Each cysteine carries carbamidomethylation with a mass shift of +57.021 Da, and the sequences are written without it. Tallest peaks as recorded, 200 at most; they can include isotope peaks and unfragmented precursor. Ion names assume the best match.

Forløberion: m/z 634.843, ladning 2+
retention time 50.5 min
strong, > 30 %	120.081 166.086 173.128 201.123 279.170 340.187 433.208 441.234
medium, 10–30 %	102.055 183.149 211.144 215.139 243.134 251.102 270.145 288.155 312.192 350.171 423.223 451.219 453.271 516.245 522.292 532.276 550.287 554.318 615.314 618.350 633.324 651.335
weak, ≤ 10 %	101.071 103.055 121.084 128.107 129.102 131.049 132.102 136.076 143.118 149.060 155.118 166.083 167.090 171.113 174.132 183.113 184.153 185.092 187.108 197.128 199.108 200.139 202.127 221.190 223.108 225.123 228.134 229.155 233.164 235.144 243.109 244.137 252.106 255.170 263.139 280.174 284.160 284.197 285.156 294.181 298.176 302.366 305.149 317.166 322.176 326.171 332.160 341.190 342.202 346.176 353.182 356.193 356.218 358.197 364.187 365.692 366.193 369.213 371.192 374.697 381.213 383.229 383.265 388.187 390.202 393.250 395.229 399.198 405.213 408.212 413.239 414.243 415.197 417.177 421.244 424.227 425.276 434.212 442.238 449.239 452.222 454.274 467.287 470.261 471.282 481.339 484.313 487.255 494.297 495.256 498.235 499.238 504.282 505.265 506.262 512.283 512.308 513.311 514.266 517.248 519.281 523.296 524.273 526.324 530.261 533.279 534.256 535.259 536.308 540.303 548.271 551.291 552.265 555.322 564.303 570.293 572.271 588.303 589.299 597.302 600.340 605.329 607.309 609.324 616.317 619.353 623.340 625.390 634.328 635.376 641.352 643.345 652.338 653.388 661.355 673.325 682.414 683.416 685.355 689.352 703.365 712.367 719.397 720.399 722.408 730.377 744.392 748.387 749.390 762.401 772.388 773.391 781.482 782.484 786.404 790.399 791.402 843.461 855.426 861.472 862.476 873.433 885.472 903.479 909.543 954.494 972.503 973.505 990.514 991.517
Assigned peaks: y1 166.09, a2 173.13, Imm-F 120.08, int. PIE 340.19, b2 201.12, y2 279.17, b4-H2O 433.21, int. TPIE 441.23, int. PI 211.14, int. PI-CO 183.15, int. PIEL 453.27, y5 618.35, int. IE 243.13, b4 451.22, int. SY 251.10, b5-H2O 532.28, b6 651.34, Imm-E 102.06, int. VSY 350.17, int. IE-CO 215.14, a4 423.22, b3-H2O 270.15, int. TPI 312.19, b3 288.16, a5 522.29, b5 550.29, y6 719.40, int. TP-CO 171.11, int. VSY-H2O 332.16, b9-H2O 972.50, int. SY-CO 223.11, Imm-Y 136.08, b8 861.47, b7 748.39, b9 990.51, y1 13C 167.09, int. YVT 364.19, y3 408.21, int. PIE 13C 341.19, b4-H2O 13C 434.21, a6 623.34, int. TPI-H2O 294.18, b8-H2O 843.46, int. IE-H2O 225.12, b7-H2O 730.38, int. TP 199.11, a2 13C 174.13, int. YVT-H2O 346.18, y5 13C 619.35, int. VSYV 449.24, b2-H2O 183.11, int. IEL 356.22, int. YV 263.14, int. PIEL 13C 454.27, y3-H2O 390.20, y2 13C 280.17, y6 13C 720.40, Imm-F 13C 121.08, b5-H2O 13C 533.28, b6 13C 652.34, int. TPIE 13C 442.24, b4 13C 452.22, b5 13C 551.29, int. YV-CO 235.14, b2 13C 202.13, b9-H2O 13C 973.51, int. PIE-H2O 322.18, y5-H2O 600.34, b9 13C 991.52, b7 13C 749.39, a5 13C 523.30, int. IE 13C 244.14, int. VTP 298.18, b8 13C 862.48, a4 13C 424.23, int. VS 187.11, int. PI-CO 13C 184.15, int. SY 13C 252.11
Possible sequences:
1. TVSYVTPIELF (0.99)
Calculated mass: 1267.6700 Da | Bonds covered: 9 of 10 | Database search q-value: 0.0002 | Precursor neutral mass: 1267.671 Da | Specificity: one end was not made by the enzyme | Stretches of unproven order: T1-V2

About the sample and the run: In terms of species, the sample is from Legionella pneumophila. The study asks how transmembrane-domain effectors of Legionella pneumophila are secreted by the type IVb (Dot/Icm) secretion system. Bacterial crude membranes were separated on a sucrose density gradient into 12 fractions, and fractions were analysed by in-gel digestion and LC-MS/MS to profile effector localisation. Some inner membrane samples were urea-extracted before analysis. The proteins underwent trypsin digestion. Precursors were fragmented using HCD; instrument: Q Exactive.